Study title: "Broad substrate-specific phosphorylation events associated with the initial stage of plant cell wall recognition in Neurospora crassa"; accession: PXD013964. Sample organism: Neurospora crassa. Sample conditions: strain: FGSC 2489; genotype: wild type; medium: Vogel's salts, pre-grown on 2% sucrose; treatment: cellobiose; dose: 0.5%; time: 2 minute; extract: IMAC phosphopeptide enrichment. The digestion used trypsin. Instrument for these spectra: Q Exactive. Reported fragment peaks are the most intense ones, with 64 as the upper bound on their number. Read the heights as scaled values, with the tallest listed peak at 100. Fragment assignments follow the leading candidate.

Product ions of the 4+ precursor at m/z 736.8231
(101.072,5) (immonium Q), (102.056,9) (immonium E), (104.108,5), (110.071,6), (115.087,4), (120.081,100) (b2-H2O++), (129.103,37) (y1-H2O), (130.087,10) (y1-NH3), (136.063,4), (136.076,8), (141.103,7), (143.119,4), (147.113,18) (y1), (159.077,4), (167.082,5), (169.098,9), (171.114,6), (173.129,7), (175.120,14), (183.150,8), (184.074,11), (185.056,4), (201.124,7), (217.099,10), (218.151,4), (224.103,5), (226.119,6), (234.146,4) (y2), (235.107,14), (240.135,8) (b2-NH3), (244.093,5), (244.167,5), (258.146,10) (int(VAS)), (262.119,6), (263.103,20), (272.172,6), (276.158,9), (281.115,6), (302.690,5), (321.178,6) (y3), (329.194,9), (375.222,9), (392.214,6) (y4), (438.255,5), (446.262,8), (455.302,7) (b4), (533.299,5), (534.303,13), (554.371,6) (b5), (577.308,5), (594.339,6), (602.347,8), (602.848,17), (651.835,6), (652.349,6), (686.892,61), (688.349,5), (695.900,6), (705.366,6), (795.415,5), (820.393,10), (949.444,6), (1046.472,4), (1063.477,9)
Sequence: KQVVVLS(+79.97)DDDDDDEEEREEQVASSK
Est. probability: 90%
Other possibilities: none
Modifications: phosphorylation on S7
Chemical formula: C115H187N32O56P
Monoisotopic mass: 2943.2506 Da
Backbone bonds with an ion: 6 of 24
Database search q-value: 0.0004
Species: Neurospora crassa